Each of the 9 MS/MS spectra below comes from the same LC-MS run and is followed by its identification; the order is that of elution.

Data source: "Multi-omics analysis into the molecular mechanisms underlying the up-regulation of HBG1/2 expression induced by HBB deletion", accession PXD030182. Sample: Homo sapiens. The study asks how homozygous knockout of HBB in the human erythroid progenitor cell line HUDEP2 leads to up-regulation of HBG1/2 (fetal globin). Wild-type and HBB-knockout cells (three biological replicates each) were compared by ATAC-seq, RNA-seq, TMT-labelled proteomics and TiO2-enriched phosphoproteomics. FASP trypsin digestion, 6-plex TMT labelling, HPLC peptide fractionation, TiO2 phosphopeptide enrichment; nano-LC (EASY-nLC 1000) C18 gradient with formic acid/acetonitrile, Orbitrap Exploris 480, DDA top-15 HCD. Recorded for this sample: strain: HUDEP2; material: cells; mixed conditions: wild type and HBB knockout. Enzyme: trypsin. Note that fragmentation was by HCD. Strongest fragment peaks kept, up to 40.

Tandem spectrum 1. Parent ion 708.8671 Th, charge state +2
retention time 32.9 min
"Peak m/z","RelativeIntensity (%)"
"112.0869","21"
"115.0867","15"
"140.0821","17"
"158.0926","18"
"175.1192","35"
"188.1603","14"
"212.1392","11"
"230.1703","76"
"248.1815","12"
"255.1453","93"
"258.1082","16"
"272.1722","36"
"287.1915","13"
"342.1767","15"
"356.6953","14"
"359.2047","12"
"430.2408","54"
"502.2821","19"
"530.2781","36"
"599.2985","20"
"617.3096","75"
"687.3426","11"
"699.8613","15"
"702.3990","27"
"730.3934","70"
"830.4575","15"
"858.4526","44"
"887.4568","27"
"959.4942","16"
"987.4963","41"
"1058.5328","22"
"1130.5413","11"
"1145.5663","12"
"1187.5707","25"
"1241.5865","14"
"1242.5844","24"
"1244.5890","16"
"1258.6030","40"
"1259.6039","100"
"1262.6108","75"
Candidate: (+229.16)-GGGESLQEASPR, 0.99
Matched peaks:
imm(R-NH3) 112.0869
y1-NH3 158.0926
y1 175.1192
intact tag 230.1703
y2-NH3 255.1453
internal QE 258.1082
y2 272.1722
b1 287.1915
y3-NH3 342.1767
y3 359.2047
y4 430.2408
a4 502.2821
b4 530.2781
b5-H2O 599.2985
b5 617.3096
y6 687.3426
precursor-H2O(2+) 699.8613
a6 702.3990
b6 730.3934
a7 830.4575
b7 858.4526
y8 887.4568
a8 959.4942
b8 987.4963
b9 1058.5328
y11 1130.5413
b10 1145.5663

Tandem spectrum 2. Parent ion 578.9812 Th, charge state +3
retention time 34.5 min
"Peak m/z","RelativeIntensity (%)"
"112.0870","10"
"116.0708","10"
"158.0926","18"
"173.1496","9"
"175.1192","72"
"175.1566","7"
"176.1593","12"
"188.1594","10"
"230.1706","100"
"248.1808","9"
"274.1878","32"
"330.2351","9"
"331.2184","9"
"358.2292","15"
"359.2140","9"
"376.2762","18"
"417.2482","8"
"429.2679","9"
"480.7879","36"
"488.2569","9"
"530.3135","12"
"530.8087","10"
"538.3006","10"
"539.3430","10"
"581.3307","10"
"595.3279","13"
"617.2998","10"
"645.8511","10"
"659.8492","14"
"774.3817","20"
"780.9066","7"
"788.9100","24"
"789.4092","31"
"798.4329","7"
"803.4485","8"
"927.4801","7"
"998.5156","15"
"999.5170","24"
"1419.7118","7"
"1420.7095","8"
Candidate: (+229.16)-TK(+229.16)ENEEELER, 0.99
Matched peaks:
imm(R-NH3) 112.0870
y1-NH3 158.0926
y1 175.1192
intact tag 230.1706
b1 331.2184
y3 417.2482
b5(2+) 530.8087
b6(2+) 595.3279
b7(2+) 659.8492
b9(2+) 780.9066

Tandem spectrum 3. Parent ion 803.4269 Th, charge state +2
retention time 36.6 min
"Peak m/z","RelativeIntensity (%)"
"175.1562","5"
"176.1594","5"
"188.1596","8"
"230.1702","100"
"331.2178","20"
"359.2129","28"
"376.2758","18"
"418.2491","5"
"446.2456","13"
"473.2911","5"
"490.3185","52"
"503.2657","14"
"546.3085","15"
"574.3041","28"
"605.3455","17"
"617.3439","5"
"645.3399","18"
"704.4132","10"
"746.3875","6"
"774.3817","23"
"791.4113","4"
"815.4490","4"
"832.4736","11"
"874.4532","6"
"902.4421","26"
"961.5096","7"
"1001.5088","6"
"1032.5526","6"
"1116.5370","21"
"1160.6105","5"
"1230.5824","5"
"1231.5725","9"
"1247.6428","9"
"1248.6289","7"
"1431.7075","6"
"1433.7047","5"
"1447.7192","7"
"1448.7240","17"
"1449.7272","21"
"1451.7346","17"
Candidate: (+229.16)-ESGAAEQVDNK(+229.16), 0.99
Matched peaks:
intact tag 230.1702
a1 331.2178
b1 359.2129
y1 376.2758
a2 418.2491
b2 446.2456
y2-NH3 473.2911
y2 490.3185
b3 503.2657
a4 546.3085
b4 574.3041
y3 605.3455
a5 617.3439
b5 645.3399
y4 704.4132
a6 746.3875
b6 774.3817
y5-NH3 815.4490
y5 832.4736
b7 902.4421
y6 961.5096
b8 1001.5088
y7 1032.5526
b9 1116.5370
y9 1160.6105
b10 1230.5824
y10 1247.6428

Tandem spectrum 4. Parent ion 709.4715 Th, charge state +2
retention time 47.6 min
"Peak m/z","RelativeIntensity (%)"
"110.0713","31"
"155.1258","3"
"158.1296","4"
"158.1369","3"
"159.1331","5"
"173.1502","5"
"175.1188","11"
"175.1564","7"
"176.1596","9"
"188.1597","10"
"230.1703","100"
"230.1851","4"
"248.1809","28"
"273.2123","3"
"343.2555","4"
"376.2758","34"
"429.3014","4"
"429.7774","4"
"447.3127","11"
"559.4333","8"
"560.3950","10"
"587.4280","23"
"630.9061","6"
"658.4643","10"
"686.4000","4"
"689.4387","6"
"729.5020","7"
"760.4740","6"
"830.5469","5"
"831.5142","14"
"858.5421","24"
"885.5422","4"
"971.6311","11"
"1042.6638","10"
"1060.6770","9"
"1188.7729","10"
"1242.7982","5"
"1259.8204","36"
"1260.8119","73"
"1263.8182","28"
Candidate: (+229.16)-K(+229.16)AAELAK(+229.16), 0.99
Matched peaks:
intact tag 230.1703
y1 376.2758
y2-H2O 429.3014
b4(2+) 429.7774
y2 447.3127
a1 559.4333
y3 560.3950
b1 587.4280
b2 658.4643
y4 689.4387
b3 729.5020
y5 760.4740
a4 830.5469
y6 831.5142
b4 858.5421
b5 971.6311
b6 1042.6638

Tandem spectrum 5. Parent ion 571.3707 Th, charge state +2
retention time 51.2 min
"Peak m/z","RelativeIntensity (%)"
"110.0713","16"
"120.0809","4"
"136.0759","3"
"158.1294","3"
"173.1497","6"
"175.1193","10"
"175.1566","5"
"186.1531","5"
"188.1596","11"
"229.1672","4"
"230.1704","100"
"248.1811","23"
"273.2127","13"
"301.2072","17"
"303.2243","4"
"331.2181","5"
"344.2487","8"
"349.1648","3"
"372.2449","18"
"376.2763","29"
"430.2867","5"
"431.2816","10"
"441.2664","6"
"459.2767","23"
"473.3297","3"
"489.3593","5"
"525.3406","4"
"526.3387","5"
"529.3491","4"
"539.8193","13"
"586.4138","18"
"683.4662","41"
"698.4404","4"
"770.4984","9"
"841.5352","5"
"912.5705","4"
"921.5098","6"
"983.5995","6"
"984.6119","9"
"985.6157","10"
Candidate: (+229.16)-AASPPLK(+229.16), 0.99
Matched peaks:
intact tag 230.1704
a1 273.2127
b1 301.2072
a2 344.2487
b2 372.2449
y1 376.2763
a3 431.2816
b3-H2O 441.2664
b3 459.2767
y2 489.3593
y3 586.4138
y4 683.4662
y5 770.4984
y6 841.5352

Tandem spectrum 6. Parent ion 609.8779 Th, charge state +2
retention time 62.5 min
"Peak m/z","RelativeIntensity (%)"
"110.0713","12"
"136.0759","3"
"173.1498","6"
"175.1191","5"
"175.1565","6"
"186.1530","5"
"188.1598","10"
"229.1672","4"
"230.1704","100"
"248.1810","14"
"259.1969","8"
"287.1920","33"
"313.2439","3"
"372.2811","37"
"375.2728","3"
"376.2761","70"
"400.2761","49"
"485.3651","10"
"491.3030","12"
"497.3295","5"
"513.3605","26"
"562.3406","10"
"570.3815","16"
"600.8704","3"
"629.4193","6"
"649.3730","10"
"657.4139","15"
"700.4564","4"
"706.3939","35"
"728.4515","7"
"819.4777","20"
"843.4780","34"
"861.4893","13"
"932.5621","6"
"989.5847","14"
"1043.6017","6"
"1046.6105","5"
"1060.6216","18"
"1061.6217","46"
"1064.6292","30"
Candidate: (+229.16)-GLLGSADK(+229.16), 0.99
Matched peaks:
intact tag 230.1704
a1 259.1969
b1 287.1920
a2 372.2811
y1 376.2761
b2 400.2761
a3 485.3651
y2 491.3030
b3 513.3605
y3 562.3406
b4 570.3815
precursor-H2O(2+) 600.8704
a5 629.4193
y4 649.3730
b5 657.4139
a6 700.4564
y5 706.3939
b6 728.4515
y6 819.4777
b7 843.4780
y7 932.5621

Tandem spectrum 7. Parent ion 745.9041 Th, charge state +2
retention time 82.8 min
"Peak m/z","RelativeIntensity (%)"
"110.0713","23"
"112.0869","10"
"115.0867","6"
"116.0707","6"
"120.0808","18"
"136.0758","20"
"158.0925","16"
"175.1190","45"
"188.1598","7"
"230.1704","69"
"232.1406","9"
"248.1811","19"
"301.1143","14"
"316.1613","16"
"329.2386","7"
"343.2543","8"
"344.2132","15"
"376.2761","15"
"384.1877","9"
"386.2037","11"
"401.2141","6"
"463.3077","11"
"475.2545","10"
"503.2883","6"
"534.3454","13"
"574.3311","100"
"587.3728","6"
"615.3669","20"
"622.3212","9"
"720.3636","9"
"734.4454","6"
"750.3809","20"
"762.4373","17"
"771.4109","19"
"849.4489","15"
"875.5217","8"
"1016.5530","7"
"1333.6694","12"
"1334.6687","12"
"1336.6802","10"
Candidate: (+229.16)-NMFQVIQPER, 0.99
Matched peaks:
imm(R-NH3) 112.0869
imm(F) 120.0808
y1-NH3 158.0925
y1 175.1190
intact tag 230.1704
b1 344.2132
y3-NH3 384.1877
y3 401.2141
b2 475.2545
b3 622.3212
b4 750.3809
b5 849.4489
y8 1016.5530

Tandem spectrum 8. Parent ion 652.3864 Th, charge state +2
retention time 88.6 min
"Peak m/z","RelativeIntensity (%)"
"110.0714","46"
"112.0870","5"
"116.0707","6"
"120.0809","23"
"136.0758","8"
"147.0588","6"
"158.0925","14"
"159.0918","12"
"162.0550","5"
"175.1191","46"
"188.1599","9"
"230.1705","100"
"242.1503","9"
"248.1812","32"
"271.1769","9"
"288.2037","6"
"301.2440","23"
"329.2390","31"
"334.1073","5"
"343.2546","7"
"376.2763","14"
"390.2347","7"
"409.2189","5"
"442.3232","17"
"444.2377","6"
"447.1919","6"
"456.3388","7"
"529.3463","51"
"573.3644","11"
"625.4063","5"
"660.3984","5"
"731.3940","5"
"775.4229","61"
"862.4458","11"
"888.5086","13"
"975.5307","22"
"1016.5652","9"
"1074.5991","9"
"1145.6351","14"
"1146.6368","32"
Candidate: (+229.16)-VIMSDLQIR, 0.99
Matched peaks:
imm(R-NH3) 112.0870
y1-NH3 158.0925
y1 175.1191
intact tag 230.1705
internal LQ 242.1503
y2-NH3 271.1769
y2 288.2037
a1 301.2440
b1 329.2390
internal MSD 334.1073
b2 442.3232
internal IMSD 447.1919
y4 529.3463
b3 573.3644
b4 660.3984
b5 775.4229
y7 862.4458
b6 888.5086
y8 975.5307
b7 1016.5652

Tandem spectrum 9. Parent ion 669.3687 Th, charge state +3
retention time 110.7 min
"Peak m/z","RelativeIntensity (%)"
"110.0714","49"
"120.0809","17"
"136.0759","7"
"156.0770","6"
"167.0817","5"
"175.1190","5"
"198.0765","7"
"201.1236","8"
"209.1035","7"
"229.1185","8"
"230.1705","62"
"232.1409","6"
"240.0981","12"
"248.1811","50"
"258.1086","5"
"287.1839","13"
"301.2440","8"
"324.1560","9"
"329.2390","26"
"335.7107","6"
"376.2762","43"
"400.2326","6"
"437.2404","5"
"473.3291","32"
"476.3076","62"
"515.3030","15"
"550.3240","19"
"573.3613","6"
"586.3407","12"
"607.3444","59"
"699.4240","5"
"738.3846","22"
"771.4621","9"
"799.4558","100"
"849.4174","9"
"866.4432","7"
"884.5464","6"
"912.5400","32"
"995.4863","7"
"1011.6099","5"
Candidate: [+229.1629]-VFPPEIVEQMGC[+71.0371]K[+229.1629], 0.90
Matched peaks:
imm(F) 120.0809
internal VE-CO 201.1236
internal VE 229.1185
intact tag 230.1705
internal EQ-H2O 240.0981
internal EQ 258.1086
a1 301.2440
internal PPE 324.1560
b1 329.2390
y1 376.2762
internal PPEI 437.2404
b2 476.3076
y2 550.3240
b3 573.3613
y3 607.3444
y4 738.3846
a5 771.4621
b5 799.4558
y5-NH3 849.4174
y5 866.4432
a6 884.5464
b6 912.5400
y6 995.4863
b7 1011.6099